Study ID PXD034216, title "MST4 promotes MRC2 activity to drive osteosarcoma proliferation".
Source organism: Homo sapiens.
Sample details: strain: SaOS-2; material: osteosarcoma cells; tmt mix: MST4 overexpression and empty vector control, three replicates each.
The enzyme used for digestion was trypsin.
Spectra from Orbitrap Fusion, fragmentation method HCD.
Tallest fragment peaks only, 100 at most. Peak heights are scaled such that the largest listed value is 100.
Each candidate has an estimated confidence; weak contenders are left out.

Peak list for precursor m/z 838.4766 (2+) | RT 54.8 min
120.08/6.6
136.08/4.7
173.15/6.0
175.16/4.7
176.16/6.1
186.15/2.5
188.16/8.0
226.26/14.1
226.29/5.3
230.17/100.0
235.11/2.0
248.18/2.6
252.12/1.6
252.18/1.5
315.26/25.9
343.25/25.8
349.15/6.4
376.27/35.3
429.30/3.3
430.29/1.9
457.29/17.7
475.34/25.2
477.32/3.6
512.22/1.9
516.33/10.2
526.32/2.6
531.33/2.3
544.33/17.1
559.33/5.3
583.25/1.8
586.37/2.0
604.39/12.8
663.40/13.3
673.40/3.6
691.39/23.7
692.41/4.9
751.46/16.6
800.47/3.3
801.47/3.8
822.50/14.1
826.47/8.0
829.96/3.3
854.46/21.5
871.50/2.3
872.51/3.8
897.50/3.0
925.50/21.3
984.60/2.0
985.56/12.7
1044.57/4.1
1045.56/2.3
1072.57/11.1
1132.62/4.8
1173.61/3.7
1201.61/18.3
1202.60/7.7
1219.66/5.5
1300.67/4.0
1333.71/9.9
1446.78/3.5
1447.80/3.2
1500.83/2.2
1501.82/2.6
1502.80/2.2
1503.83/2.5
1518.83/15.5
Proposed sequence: [TMT6plex]-INSFYAFEVK[TMT6plex]
Conf.: 99%
Not ruled out: none
Error: -0.0 ppm; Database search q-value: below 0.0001; Observed mass: 1674.939 Da
Peak labels: 376.27 is y1, 475.34 is y2, 604.39 is y3, 751.46 is y4, 822.50 is y5, 985.56 is y6, 1132.62 is y7, 1219.66 is y8, 1333.71 is y9, 343.25 is b1, 457.29 is b2, 544.33 is b3, 691.39 is b4, 854.46 is b5, 925.50 is b6, 1072.57 is b7, 1201.61 is b8, 1300.67 is b9, 586.37 is y3-H2O, 526.32 is b3-H2O, 315.26 is a1, 429.30 is a2, 516.33 is a3, 663.40 is a4, 826.47 is a5, 897.50 is a6, 1044.57 is a7, 1173.61 is a8, 829.96 is precursor-NH3++, 235.11 is int SF, 349.15 is int NSF, 120.08 is imm(F), 136.08 is imm(Y), 230.17 is tag ion